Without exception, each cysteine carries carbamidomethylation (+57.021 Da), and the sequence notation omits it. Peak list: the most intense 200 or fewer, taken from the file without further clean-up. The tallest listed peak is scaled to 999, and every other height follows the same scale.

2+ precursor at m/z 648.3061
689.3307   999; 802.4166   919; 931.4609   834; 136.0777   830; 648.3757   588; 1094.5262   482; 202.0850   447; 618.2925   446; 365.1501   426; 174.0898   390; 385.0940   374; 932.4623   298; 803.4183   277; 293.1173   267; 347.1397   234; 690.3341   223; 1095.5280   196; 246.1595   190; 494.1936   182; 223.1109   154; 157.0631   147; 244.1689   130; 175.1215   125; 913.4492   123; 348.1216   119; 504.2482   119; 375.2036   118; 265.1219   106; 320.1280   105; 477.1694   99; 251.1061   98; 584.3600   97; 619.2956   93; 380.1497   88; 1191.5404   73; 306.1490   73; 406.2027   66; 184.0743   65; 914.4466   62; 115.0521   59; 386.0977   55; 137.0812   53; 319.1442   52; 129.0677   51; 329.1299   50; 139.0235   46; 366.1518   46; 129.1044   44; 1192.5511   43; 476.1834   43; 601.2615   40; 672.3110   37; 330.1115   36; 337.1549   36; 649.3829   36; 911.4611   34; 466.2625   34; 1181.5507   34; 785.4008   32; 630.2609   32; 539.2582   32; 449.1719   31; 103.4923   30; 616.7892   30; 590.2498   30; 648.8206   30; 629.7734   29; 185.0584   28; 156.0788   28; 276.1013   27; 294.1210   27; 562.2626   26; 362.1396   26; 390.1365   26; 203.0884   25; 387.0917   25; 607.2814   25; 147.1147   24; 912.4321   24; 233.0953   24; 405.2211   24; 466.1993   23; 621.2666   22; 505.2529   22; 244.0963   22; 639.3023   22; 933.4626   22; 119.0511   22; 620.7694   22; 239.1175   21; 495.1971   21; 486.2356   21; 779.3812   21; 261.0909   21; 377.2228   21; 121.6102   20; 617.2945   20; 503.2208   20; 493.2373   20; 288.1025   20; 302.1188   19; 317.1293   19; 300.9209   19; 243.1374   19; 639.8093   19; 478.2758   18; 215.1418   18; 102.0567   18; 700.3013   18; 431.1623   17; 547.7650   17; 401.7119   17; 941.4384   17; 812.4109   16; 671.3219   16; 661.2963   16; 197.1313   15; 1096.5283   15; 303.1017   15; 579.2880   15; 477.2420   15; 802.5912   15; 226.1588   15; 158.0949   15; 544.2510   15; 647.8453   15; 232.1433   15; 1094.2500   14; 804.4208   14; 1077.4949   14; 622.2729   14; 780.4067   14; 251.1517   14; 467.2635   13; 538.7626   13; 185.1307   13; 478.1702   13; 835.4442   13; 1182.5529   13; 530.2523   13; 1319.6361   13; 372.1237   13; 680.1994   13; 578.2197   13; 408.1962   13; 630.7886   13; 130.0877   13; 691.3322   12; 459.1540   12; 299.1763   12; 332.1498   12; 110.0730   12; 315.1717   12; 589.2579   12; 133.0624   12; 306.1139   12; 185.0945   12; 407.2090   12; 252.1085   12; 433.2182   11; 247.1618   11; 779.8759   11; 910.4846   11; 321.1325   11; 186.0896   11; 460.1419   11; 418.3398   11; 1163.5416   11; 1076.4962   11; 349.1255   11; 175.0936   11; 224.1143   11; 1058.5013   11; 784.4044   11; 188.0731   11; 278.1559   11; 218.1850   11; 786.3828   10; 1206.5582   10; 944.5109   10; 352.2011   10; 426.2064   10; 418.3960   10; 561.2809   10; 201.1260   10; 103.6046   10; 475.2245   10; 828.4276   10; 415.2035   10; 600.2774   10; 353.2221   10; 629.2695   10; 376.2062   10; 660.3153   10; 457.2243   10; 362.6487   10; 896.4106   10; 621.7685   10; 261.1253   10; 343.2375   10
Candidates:
1. NSYELANEEAR: 99%
Chemical formula: C53H82N16O22; Precursor mass error: +14.4 ppm; Intensity explained: 73%; Backbone bonds with an ion: 10 of 10; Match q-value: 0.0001; From protein: Aldehyde-alcohol dehydrogenase (adhE, A0AAW9JXB7); Location: 697-707; Protein's organism: Carnobacterium maltaromaticum; Neutral mass: 1294.598 Da; Order taken from the database: none
Ions assigned:
102.0567	immonium E
136.0777	immonium Y
137.0812	immonium Y isotope
158.0949	y1-17
174.0898	a2
175.0936	a2 isotope
175.1215	y1
184.0743	b2-18
185.0584	b2-17
185.1307	int LA
186.0896	int AN
202.0850	b2
203.0884	b2 isotope
215.1418	int EL-28
223.1109	int SY-28
224.1143	int SY-28 isotope
233.0953	int SY-18
243.1374	int EL
244.0963	int NE
246.1595	y2
247.1618	y2 isotope
251.1061	int SY
252.1085	int SY isotope
265.1219	int YE-28
293.1173	int YE
294.1210	int YE isotope
299.1763	int LAN
337.1549	a3
347.1397	b3-18
348.1216	b3-17
349.1255	b3-17 isotope
362.1396	int SYE-18
365.1501	b3
366.1518	b3 isotope
375.2036	y3
376.2062	y3 isotope
380.1497	int SYE
401.7119	y7^2
406.2027	int YEL
407.2090	int YEL isotope
457.2243	y8-18^2
466.1993	a4
476.1834	b4-18
477.1694	b4-17
477.2420	int YELA
478.1702	b4-17 isotope
486.2356	y4-18
493.2373	int SYEL
494.1936	b4
495.1971	b4 isotope
504.2482	y4
505.2529	y4 isotope
538.7626	y9-18^2
539.2582	y9-17^2
547.7650	y9^2
579.2880	a5
590.2498	b5-17
600.2774	y5-18
601.2615	y5-17
607.2814	b5
618.2925	y5
619.2956	y5 isotope
639.3023	parent-18^2
639.8093	parent-18^2 isotope
661.2963	b6-17
671.3219	y6-18
689.3307	y6
690.3341	y6 isotope
691.3322	y6 2nd isotope
784.4044	y7-18
802.4166	y7
803.4183	y7 isotope
804.4208	y7 2nd isotope
913.4492	y8-18
914.4466	y8-18 isotope
931.4609	y8
932.4623	y8 isotope
933.4626	y8 2nd isotope
1077.4949	y9-17
1094.5262	y9
1095.5280	y9 isotope
1096.5283	y9 2nd isotope
1163.5416	y10-18
1181.5507	y10
1182.5529	y10 isotope

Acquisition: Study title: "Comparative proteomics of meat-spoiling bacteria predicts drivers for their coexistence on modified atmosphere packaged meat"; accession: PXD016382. Recorded for this sample: material: bacterial cells; medium: meat simulation medium; time: exponential growth phase. Peptides were produced with trypsin as the protease. Instrument: Q Exactive HF-X (fragmentation by HCD).